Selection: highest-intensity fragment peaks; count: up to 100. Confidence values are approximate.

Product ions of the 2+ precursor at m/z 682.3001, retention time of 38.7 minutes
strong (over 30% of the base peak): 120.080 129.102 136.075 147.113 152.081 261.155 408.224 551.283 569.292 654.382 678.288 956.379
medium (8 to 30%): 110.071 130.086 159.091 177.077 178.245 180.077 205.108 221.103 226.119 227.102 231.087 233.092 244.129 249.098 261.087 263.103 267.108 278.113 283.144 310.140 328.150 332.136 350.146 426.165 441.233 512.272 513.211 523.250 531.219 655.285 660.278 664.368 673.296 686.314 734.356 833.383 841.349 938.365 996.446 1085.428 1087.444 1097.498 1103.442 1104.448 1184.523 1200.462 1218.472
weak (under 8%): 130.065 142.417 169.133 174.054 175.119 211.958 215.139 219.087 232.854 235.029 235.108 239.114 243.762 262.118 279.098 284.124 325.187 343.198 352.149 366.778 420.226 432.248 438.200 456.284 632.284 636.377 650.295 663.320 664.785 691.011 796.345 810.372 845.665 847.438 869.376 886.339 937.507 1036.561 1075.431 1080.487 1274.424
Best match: (ac)-HSTYFYDFNK
Assignment confidence: 85%
PTMs: acetylation on the N-terminus
Formula: C65H82N14O19
Theoretical neutral mass: 1362.5881 Da
Mass error: -1.8 ppm
Fragment matches:
  110.071 H immonium
  120.080 F immonium
  129.102 y1-H2O
  130.086 y1-NH3
  136.075 Y immonium
  147.113 y1
  152.081 a1
  180.077 b1
  235.108 DF-CO internal
  239.114 a2
  244.129 y2-NH3
  249.098 b2-H2O
  261.155 y2
  262.118 FN internal
  263.103 DF internal
  267.108 b2
  279.098 YD internal
  350.146 b3-H2O
  352.149 STY internal
  408.224 y3
  426.165 FYD internal
  513.211 b4-H2O
  523.250 y4
  531.219 b4
  650.295 a5
  660.278 b5-H2O
  673.296 prec-H2O++
  678.288 b5
  686.314 y5
  833.383 y6
  841.349 b6
  938.365 b7-H2O
  956.379 b7
  996.446 y7
  1085.428 b8-H2O
  1097.498 y8
  1103.442 b8
  1104.448 b8 iso1
  1184.523 y9
  1200.462 b9-NH3

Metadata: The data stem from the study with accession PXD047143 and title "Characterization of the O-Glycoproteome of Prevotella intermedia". The origin of the sample is Prevotella intermedia ATCC 25611 = DSM 20706. Recorded for this sample: strain: ATCC 25611. Digested with trypsin. Recorded on Orbitrap Fusion Lumos.